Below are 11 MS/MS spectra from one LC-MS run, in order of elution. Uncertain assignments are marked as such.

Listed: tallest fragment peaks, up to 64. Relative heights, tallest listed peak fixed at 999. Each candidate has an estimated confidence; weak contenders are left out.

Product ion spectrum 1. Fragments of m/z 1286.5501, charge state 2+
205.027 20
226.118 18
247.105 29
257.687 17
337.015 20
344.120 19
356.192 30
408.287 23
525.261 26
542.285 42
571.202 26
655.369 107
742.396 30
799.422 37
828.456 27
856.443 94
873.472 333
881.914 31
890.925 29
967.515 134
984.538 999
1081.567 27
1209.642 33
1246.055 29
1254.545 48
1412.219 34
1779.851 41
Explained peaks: 542.285 -> b4, 655.369 -> b5, 742.396 -> b6, 799.422 -> b7, 856.443 -> b8, 984.538 -> b9, 1209.642 -> b11, 525.261 -> b4-NH3, 967.515 -> b9-NH3, 1779.851 -> b17-CH4SO, 1254.545 -> precursor-CH4SO²⁺, 226.118 -> internal PQ
Shortlist:
  RFHTLSGGKPQM(ox)EGADDYTESDD (90%)
Molecular formula: C106H158N30O43S | Mass error: +1.4 ppm

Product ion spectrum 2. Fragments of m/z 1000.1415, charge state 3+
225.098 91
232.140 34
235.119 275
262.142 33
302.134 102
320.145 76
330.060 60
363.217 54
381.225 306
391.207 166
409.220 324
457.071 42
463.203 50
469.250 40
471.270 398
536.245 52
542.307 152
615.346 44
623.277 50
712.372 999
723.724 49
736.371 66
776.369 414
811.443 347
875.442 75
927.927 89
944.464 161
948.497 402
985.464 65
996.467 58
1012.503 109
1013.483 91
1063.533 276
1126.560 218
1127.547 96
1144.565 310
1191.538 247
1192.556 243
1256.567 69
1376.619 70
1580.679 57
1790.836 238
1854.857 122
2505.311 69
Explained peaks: 232.140 -> y2, 471.270 -> y5, 542.307 -> y6, 776.369 -> y8, 875.442 -> y9, 1012.503 -> y10, 1256.567 -> y12, 1854.857 -> y18, 927.927 -> y18²⁺, 409.220 -> b4, 944.464 -> b9, 1144.565 -> b11, 712.372 -> y8-CH4SO, 811.443 -> y9-CH4SO, 1063.533 -> y11-CH4SO, 1790.836 -> y18-CH4SO, 391.207 -> b4-H2O, 1013.483 -> b10-H2O, 1126.560 -> b11-H2O, 985.464 -> b19-NH3²⁺, 381.225 -> a4, 302.134 -> internal SVD, 536.245 -> internal PHSVD, 623.277 -> internal PHSVDS
Shortlist:
  ALSHPHSVDSLPTSANQEDHVSM(ox)APAAGR (90%)
Molecular formula: C124H196N40O45S | Mass error: +0.9 ppm

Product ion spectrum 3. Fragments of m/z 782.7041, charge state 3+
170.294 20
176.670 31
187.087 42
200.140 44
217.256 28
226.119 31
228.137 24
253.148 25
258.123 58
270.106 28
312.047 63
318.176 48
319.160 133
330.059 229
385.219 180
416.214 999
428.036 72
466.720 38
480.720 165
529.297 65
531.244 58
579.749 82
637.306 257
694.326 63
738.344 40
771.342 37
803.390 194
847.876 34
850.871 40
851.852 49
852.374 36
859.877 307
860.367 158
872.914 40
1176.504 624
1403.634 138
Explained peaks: 319.160 -> y3, 416.214 -> y4, 529.297 -> y5, 385.219 -> b3, 637.306 -> b5, 694.326 -> b6, 480.720 -> b8²⁺, 531.244 -> b9²⁺, 1176.504 -> b10, 1403.634 -> b12, 859.877 -> b15²⁺, 579.749 -> b10-H2O²⁺, 850.871 -> b15-H2O²⁺
Shortlist:
  RLDHDGHETDINAEDVLPGDK (99%)
Molecular formula: C97H152N30O38 | Mass error: +0.9 ppm

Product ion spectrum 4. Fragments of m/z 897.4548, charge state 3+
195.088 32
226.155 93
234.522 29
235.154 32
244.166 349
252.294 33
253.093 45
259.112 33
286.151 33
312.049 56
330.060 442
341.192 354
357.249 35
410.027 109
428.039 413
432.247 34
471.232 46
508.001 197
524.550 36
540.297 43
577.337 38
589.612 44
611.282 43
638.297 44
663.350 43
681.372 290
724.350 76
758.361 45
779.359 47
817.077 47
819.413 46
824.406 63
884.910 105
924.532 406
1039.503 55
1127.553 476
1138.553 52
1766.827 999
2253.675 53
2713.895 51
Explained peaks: 244.166 -> y2, 357.249 -> y3, 577.337 -> y5, 924.532 -> y8, 235.154 -> b4²⁺, 681.372 -> b6, 341.192 -> b6²⁺, 1127.553 -> b10, 1766.827 -> b16, 226.155 -> y2-H2O, 195.088 -> internal HG, 253.093 -> internal HD, 471.232 -> internal LHGY
Shortlist:
  RGVRPDMVTDQTSAHDPLHGYLPK (90%)
Molecular formula: C116H184N36O36S | Mass error: +1.2 ppm

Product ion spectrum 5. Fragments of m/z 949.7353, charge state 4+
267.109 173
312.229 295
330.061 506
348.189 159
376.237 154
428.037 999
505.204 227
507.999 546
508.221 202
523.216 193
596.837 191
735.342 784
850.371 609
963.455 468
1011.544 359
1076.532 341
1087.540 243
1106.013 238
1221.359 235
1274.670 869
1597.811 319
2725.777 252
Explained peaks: 348.189 -> y3, 508.221 -> y4, 735.342 -> y6, 850.371 -> y7, 963.455 -> y8, 1076.532 -> y9, 1274.670 -> y11, 1597.811 -> y14, 312.229 -> b3, 267.109 -> internal HE
Shortlist:
  VLVTGGSGYIGSHTC(cam)VQLLQQGHEVVILDNLC(cam)NSK (90%)
Molecular formula: C163H267N47O53S2 | Mass error: +1.0 ppm

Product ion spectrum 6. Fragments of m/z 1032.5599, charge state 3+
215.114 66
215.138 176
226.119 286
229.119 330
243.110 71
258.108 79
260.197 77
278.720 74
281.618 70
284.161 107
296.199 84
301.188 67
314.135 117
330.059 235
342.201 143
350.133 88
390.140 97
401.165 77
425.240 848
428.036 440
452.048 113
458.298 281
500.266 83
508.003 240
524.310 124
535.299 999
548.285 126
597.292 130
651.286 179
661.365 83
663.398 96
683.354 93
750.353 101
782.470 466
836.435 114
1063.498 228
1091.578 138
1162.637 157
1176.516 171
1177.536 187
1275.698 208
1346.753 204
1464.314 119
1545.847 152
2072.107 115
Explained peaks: 535.299 -> y5, 663.398 -> y6, 1091.578 -> y10, 1162.637 -> y11, 1275.698 -> y12, 1346.753 -> y13, 1545.847 -> y15, 229.119 -> b2, 342.201 -> b3, 425.240 -> b4-H2O, 524.310 -> b5-H2O, 215.138 -> internal IT, 258.108 -> internal AGE, 284.161 -> internal SPV, 314.135 -> internal PTD, 401.165 -> internal PTDS, 597.292 -> internal PTDSPV
Shortlist:
  DLITVAVEPTDSPVIAQALAGEELKPGPHK (80%)
  DLITVAVEPTDSPVIAQALAGEEIKPGPHK (10%)
I/L variants: identical fragment masses.

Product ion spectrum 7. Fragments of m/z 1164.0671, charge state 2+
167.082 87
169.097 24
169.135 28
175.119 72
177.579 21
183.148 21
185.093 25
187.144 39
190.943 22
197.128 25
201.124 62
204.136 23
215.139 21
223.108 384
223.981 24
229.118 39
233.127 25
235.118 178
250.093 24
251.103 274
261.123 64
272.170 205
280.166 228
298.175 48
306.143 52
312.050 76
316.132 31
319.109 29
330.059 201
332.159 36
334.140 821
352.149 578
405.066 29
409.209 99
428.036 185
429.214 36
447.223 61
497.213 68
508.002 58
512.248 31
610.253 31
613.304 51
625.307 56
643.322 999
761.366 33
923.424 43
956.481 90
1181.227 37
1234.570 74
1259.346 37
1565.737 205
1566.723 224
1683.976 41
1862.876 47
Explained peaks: 409.209 -> y3, 643.322 -> y5, 956.481 -> y8, 1234.570 -> y10, 1565.737 -> y13, 1862.876 -> y16, 251.103 -> b2, 352.149 -> b3, 625.307 -> y5-H2O, 923.424 -> y16-NH3²⁺, 334.140 -> b3-H2O, 447.223 -> b4-H2O, 223.108 -> a2, 167.082 -> internal PS-H2O, 185.093 -> internal PS, 187.144 -> internal TL-CO, 197.128 -> internal TL-H2O, 201.124 -> internal SL, 215.139 -> internal TL, 233.127 -> internal PY-CO, 235.118 -> internal PH, 261.123 -> internal PY, 280.166 -> internal LPS-H2O, 298.175 -> internal LPS, 332.159 -> internal PYA, 497.213 -> internal PHFD, 610.253 -> internal PYAYD
Shortlist:
  SYTLPSLPYAYDALEPHFDK (90%)
Molecular formula: C110H155N23O33 | Mass error: +1.7 ppm

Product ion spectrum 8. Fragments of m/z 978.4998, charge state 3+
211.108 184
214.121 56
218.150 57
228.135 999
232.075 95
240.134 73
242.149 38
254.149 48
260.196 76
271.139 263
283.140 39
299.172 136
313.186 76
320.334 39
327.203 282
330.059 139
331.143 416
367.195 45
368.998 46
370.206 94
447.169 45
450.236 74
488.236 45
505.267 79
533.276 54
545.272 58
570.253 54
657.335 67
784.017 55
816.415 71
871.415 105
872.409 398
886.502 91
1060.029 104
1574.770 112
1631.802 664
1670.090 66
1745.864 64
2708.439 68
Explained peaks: 260.196 -> y2, 1574.770 -> y13, 1631.802 -> y14, 816.415 -> y14²⁺, 228.135 -> b2, 327.203 -> b3, 657.335 -> b6, 211.108 -> b2-NH3, 232.075 -> internal C(cam)A, 242.149 -> internal AVA, 271.139 -> internal AAQ, 299.172 -> internal AQV, 313.186 -> internal AVAA, 331.143 -> internal VC(cam)A, 370.206 -> internal VAAQ
Shortlist:
  LNVC(cam)AVAAQVYIGSEYEHQSINNIIK (60%)
  something unlisted (40%)

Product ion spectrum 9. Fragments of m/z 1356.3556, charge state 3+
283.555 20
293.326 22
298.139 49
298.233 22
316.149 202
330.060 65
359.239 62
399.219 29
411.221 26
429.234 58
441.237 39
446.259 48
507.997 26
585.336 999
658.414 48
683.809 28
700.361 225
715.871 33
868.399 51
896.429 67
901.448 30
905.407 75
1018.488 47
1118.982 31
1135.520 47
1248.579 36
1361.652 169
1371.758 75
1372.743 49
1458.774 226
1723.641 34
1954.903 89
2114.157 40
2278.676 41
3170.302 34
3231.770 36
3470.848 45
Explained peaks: 446.259 -> y4, 658.414 -> y6, 1371.758 -> y14, 1458.774 -> y15, 905.407 -> b8, 1018.488 -> b9, 1248.579 -> b11, 1361.652 -> b12, 896.429 -> b17²⁺, 1954.903 -> b18, 429.234 -> y4-NH3, 399.219 -> internal LVDA
Shortlist:
  ISEETHHALTELSTNAGYPITETLSGSGDLGQVLVDAIK (90%)
Molecular formula: C176H284N46O64 | Mass error: +1.7 ppm

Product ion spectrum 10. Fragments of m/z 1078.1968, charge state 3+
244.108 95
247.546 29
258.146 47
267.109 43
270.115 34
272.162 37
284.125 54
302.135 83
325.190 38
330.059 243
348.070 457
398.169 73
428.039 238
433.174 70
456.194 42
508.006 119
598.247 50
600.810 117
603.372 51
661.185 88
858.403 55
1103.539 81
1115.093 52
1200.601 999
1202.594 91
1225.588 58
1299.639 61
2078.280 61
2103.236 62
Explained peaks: 603.372 -> y5, 1103.539 -> y10, 1200.601 -> y11, 600.810 -> y11²⁺, 302.135 -> b3, 433.174 -> b4, 258.146 -> y2-H2O, 284.125 -> b3-H2O, 244.108 -> internal GW, 398.169 -> internal PGEN, 598.247 -> internal PGENAE
Shortlist:
  TAEMLLGEQENVGWIDFVPGENAETLIEK (60%)
  something unlisted (40%)

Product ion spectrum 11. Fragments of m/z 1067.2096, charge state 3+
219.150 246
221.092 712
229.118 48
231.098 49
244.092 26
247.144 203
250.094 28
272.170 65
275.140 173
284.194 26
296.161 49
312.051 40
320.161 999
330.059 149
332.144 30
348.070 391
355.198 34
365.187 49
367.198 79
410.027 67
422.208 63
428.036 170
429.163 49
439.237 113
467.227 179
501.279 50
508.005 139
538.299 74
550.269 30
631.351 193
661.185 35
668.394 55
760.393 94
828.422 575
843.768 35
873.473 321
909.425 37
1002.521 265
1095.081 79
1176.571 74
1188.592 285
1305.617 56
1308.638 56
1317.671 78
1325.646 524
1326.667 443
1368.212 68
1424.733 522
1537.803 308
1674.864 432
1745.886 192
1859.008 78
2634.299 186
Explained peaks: 631.351 -> y6, 760.393 -> y7, 873.473 -> y8, 1002.521 -> y9, 1188.592 -> y10, 1325.646 -> y11, 1424.733 -> y12, 1537.803 -> y13, 1674.864 -> y14, 1745.886 -> y15, 1859.008 -> y16, 2634.299 -> y23, 1317.671 -> y23²⁺, 221.092 -> b2, 320.161 -> b3, 467.227 -> b4, 1308.638 -> y11-NH3, 219.150 -> internal VF-CO, 229.118 -> internal EV, 231.098 -> internal TE, 247.144 -> internal VF, 284.194 -> internal VIA, 332.144 -> internal TET
Shortlist:
  GYVFVTETDTEVIAHLVHWELEQGGTLR (99%)
Molecular formula: C145H219N37O45 | Mass error: +2.6 ppm

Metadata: Proteins were cut into peptides with trypsin.